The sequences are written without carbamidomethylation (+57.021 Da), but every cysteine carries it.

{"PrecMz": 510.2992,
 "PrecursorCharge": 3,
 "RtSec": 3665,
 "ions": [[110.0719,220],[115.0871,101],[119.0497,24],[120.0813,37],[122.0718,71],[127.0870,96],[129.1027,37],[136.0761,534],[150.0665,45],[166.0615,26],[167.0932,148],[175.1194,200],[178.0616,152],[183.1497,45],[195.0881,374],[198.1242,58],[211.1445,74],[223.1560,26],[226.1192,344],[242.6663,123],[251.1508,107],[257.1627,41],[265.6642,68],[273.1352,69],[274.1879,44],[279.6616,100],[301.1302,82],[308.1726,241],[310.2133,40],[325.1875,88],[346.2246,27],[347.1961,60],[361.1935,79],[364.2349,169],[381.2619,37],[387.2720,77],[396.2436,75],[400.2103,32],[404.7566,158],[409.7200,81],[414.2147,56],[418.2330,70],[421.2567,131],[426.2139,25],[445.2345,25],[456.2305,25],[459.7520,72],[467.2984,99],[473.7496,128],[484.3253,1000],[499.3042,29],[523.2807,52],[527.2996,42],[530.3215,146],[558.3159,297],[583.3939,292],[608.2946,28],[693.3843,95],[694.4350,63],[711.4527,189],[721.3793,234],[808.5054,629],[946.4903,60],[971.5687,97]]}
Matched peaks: 175.12 = y1 +R | 274.19 = y2 +V | 387.27 = y3 +L | 484.33 = y4 +P | 242.67 = y4++ | 583.39 = y5 +V | 711.45 = y6 +Q | 808.51 = y7 +P | 404.76 = y7++ | 971.57 = y8 +Y | 195.09 = b2 +GH | 308.17 = b3 +L | 421.26 = b4 +L | 558.32 = b5 +H | 279.66 = b5++ | 721.38 = b6 +Y | 361.19 = b6++ | 409.72 = b7++ +P | 946.49 = b8 +Q | 473.75 = b8++ | 523.28 = b9++ +V | 257.16 = y2-NH3 | 467.30 = y4-NH3 | 396.24 = y7-NH3++ | 167.09 = a2 | 530.32 = a5 | 693.38 = a6 | 183.15 = internal PL-CO | 198.12 = internal PQ-CO | 211.14 = internal PL | 223.16 = internal HL-CO | 226.12 = internal PQ | 251.15 = internal HL | 273.14 = internal HY-CO | 301.13 = internal HY | 310.21 = internal VPL | 325.19 = internal PQV | 364.23 = internal HLL | 414.21 = internal LHY | 527.30 = internal LLHY | 110.07 = imm. H | 136.08 = imm. Y
Candidates:
  GHLLHYPQVPLVR [99%]
Mods: none; Elemental formula: C72H113N21O16; Monoisotopic mass: 1527.8674 Da; Mass error: +5.5 ppm; Matched intensity: 86%; Backbone bonds with an ion: 11 of 12; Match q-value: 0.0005; Neutral mass: 1527.876 Da; Order taken from the database: G1-H2

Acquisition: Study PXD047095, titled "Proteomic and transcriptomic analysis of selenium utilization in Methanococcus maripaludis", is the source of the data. The origin of the sample is Methanococcus maripaludis. Recorded for this sample: strain: JJ (DSM 2067); genome: CP026606; material: cells; medium: McSe medium. Proteins were digested with trypsin. The measurements used Q Exactive as the mass spectrometer and HCD for fragmentation.